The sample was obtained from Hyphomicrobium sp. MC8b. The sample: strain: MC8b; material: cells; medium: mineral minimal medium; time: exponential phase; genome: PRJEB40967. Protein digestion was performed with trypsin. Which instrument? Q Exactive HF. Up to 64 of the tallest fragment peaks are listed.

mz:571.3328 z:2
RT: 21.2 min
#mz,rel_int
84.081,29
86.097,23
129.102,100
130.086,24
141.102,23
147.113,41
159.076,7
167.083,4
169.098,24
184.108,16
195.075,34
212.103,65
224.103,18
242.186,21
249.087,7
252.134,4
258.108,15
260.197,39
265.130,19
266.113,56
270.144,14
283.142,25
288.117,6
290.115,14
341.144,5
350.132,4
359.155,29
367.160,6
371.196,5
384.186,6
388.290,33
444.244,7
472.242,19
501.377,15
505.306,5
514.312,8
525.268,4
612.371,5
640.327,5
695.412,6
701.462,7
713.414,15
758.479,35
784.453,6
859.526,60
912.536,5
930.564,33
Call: NPATGEAIKIK (firm, 99%)
Mods: none
Molecular formula: C50H88N14O16
Calculated monoisotopic mass: 1140.6503 Da
Mass error: +0.7 ppm
Bonds covered: 9 of 10
Precursor neutral mass: 1140.651 Da
Annotated peaks: 129.102 (y1-H2O), 212.103 (b2), 859.526 (y8), 266.113 (b3-NH3), 147.113 (y1), 260.197 (y2), 758.479 (y7), 195.075 (b2-NH3), 388.290 (y3), 930.564 (y9), 84.081 (K-NH3 immonium), 359.155 (internal-ATGE), 283.142 (b3), 130.086 (y1-NH3), 169.098 (internal-PA), 86.097 (L/I immonium), 141.102 (internal-PA-CO), 242.186 (y2-H2O), 265.130 (b3-H2O), 184.108 (a2), 501.377 (y4), 258.108 (internal-GEA), 270.144 (internal-PAT), 514.312 (y10^2+), 701.462 (y6), 159.076 (internal-TG), 367.160 (b4-NH3), 288.117 (internal-TGE), 384.186 (b4), 505.306 (y10-H2O^2+), 371.196 (internal-GEAI), 252.134 (internal-PAT-H2O)